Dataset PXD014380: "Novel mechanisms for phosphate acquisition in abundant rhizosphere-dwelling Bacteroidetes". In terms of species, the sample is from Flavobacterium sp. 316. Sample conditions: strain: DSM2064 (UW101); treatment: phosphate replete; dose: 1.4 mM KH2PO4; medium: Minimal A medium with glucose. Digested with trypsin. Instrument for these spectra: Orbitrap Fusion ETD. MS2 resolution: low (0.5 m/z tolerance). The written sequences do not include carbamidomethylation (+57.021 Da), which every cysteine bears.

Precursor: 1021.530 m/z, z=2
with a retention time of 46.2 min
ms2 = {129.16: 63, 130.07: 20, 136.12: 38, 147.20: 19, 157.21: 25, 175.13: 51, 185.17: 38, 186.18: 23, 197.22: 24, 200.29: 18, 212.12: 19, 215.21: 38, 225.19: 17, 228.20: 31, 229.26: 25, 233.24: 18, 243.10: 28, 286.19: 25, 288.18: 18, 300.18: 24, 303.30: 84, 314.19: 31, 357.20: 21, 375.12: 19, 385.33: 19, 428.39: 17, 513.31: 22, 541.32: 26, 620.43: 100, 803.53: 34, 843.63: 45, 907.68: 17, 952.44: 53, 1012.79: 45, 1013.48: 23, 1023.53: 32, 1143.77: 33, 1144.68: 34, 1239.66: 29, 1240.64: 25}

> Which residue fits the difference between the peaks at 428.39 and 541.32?
gap=112.93; residue=leucine or isoleucine (L/I); residue mass=113.08

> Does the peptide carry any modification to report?
None to report.

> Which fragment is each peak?
136.12  Y immonium
157.21  y1-H2O
175.13  y1
200.29  a2
228.20  b2
286.19  y2-NH3
303.30  y2
357.20  b3
428.39  b4
513.31  a5
541.32  b5
620.43  y9++
803.53  b7
843.63  y13++
952.44  y7
1012.79  parent-H2O++
1239.66  y9
1240.64  y9 13C

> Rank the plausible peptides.
KVEAIFDMRPYFIEQR
Estimated probability: 99%